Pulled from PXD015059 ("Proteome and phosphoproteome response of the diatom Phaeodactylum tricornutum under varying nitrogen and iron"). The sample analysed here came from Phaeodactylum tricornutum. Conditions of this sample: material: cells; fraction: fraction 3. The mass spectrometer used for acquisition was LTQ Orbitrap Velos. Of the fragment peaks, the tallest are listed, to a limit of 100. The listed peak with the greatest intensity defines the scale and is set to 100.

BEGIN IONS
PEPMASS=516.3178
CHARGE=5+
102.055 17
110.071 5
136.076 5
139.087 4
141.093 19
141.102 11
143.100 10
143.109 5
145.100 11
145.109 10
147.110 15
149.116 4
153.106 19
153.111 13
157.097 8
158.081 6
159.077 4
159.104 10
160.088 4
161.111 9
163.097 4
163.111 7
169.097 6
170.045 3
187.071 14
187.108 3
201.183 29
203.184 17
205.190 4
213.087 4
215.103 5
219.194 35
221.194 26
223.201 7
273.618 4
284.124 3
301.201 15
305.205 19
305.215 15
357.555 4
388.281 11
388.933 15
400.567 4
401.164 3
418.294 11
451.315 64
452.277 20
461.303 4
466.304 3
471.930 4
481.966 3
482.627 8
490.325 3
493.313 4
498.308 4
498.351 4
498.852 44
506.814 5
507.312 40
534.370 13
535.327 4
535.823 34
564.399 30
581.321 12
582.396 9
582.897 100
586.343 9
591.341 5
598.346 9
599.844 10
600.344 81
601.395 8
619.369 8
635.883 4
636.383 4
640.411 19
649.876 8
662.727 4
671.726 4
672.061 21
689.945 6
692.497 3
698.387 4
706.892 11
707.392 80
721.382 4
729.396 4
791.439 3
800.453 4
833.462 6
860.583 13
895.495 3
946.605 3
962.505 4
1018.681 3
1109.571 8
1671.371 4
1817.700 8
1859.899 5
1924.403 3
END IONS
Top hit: (+304.21)-FEK(+304.21)GEVDPAK(+304.21)IK(+304.21) - almost certain, 99%
Error: -3.3 ppm | Explained intensity: 57% | Bonds covered: 11 of 11 | Measured neutral mass: 2576.553 Da
Matched peaks: 102.055 = imm. E; 141.102 = int. PA-28; 159.077 = int. GE-28; 169.097 = int. PA; 187.071 = int. GE; 187.108 = int. VD-28; 213.087 = int. DP; 215.103 = int. VD; 284.124 = int. DPA; 305.215 = whole tag; 388.933 = y5^3+; 401.164 = int. GEVD; 451.315 = y1; 452.277 = b1; 490.325 = int. K(+304.21)G; 498.308 = b3-18^2+; 498.852 = y3^2+; 507.312 = b3^2+; 534.370 = y4^2+; 535.823 = b4^2+; 564.399 = y2; 581.321 = b2; 582.897 = y5^2+; 591.341 = b5-18^2+; 600.344 = b5^2+; 601.395 = int. PAK(+304.21); 619.369 = int. EK(+304.21)G; 640.411 = y6^2+; 649.876 = b6^2+; 672.061 = b10^3+; 689.945 = y7^2+; 698.387 = b7-18^2+; 707.392 = b7^2+; 791.439 = b9^2+